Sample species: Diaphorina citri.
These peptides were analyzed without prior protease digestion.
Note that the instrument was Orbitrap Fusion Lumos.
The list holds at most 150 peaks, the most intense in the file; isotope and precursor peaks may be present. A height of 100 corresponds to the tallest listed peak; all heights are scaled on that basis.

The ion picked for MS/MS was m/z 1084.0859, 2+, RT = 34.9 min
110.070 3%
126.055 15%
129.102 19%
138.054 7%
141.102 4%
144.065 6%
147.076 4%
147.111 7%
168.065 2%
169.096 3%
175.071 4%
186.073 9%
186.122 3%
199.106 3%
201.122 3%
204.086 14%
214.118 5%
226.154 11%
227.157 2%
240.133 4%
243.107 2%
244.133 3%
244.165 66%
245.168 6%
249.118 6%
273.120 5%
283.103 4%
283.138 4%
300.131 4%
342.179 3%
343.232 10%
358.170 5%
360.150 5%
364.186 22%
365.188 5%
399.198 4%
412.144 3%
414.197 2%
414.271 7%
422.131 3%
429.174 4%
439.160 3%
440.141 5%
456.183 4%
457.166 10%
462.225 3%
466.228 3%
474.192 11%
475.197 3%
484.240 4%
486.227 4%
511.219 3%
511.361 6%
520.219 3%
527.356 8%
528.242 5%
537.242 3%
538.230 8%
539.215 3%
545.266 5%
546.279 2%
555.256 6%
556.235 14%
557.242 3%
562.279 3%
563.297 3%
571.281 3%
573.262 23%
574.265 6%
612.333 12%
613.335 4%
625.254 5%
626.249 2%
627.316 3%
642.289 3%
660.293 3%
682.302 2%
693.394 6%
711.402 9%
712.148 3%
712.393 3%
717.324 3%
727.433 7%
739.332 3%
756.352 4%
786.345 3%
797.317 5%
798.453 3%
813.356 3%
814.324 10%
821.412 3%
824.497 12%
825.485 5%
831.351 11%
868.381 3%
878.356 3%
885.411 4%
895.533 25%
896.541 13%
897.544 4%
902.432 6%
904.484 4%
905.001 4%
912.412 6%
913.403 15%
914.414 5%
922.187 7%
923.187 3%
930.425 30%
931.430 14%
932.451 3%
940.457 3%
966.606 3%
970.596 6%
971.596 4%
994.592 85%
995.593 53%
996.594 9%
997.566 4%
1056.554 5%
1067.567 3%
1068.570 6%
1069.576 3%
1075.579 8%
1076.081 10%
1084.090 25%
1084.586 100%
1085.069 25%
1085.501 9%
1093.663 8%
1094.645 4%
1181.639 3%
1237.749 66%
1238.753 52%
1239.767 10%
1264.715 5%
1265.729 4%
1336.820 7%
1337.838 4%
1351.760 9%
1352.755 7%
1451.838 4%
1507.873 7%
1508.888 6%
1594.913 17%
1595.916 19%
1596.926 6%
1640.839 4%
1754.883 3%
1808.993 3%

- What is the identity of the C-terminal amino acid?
  It is lysine (K).

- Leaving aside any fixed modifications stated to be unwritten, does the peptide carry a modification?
  No, there is none to report.

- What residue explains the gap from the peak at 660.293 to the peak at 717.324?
  Here the gap is 57.031, a match for glycine (G) with its residue mass of 57.021.

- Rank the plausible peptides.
  * SSGQNVSGNVPGLSEKVLAVPK (very high, 99%)

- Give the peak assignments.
  147.11 y1, 244.17 y2, 343.23 y3, 414.27 y4, 527.36 y5, 970.60 y9, 1237.75 y12, 1336.82 y13, 1507.87 y15, 1594.91 y16, 175.07 b2, 360.15 b4, 474.19 b5, 573.26 b6, 660.29 b7, 717.32 b8, 831.35 b9, 930.43 b10, 1640.84 b17, 129.10 y1-H2O, 226.15 y2-H2O, 456.18 b5-H2O, 457.17 b5-NH3, 555.26 b6-H2O, 556.24 b6-NH3, 642.29 b7-H2O, 813.36 b9-H2O, 814.32 b9-NH3, 912.41 b10-H2O, 913.40 b10-NH3, 147.08 a2, 545.27 a6, 902.43 a10, 1075.58 precursor-NH3²⁺, 1084.09 precursor²⁺, 186.12 internal NV-CO, 201.12 internal LS, 214.12 internal NV, 243.11 internal QN, 273.12 internal SGQ, 300.13 internal GQN, 342.18 internal QNV, 358.17 internal NVSG, 399.20 internal GQNV, 484.24 internal PGLSE, 612.33 internal PGLSEK, 227.16 y2-H2O M+1, 245.17 y2 M+1, 475.20 b5 M+1, 557.24 b6-NH3 M+1, 574.27 b6 M+1, 613.34 internal PGLSEK M+1, 914.41 b10-NH3 M+1, 931.43 b10 M+1, 971.60 y9 M+1, 1076.08 precursor-NH3²⁺ M+1, 1238.75 y12 M+1, 1239.77 y12 M+2, 1508.89 y15 M+1, 1595.92 y16 M+1, 1596.93 y16 M+2

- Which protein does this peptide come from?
  Uncharacterized protein LOC113472191 isoform X1 (LOC113472191, A0A3Q0JGY9), residues 28 to 49.